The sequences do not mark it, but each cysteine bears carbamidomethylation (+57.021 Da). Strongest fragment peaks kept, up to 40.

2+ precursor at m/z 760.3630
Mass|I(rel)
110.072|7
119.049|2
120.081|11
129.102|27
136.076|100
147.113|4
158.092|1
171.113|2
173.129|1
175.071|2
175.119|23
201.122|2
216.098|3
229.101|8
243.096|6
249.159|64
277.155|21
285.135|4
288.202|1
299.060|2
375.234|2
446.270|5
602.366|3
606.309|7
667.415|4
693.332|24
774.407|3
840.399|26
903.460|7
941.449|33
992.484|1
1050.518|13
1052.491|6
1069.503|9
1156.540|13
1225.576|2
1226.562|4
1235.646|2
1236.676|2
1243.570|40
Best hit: YLSSQTFSCASLR - 99%
PTMs: only the fixed ones | Error: -1.5 ppm | Cleavages seen: 10 of 12 | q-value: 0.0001
Peak identities: imm(F) (120.081); imm(Y) (136.076); y1-NH3 (158.092); int LS-CO (173.129); int SS (175.071); y1 (175.119); int LS (201.122); int SQ (216.098); a2 (249.159); b2 (277.155); y2 (288.202); y3 (375.234); y4 (446.270); y6 (693.332); y7 (840.399); y8 (941.449); y9 (1069.503); y10 (1156.540); y11 (1243.570)

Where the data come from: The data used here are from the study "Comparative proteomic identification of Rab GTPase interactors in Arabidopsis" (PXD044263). Origin (species): Arabidopsis thaliana. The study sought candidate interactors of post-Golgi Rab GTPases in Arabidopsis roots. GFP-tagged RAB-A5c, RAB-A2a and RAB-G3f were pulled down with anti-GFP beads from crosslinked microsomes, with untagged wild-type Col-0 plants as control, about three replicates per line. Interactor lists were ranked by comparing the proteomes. The sample: strain: Col-0; material: roots; treatment: naphthyl acetic acid; dose: 5 µM; time: 3 days after treatment (17 days growth); medium: 0.3x Murashige and Skoog, 1% sucrose, liquid; extract: anti-GFP co-immunoprecipitation of crosslinked microsomes. Enzymatic digestion was performed using trypsin. Run on Q Exactive.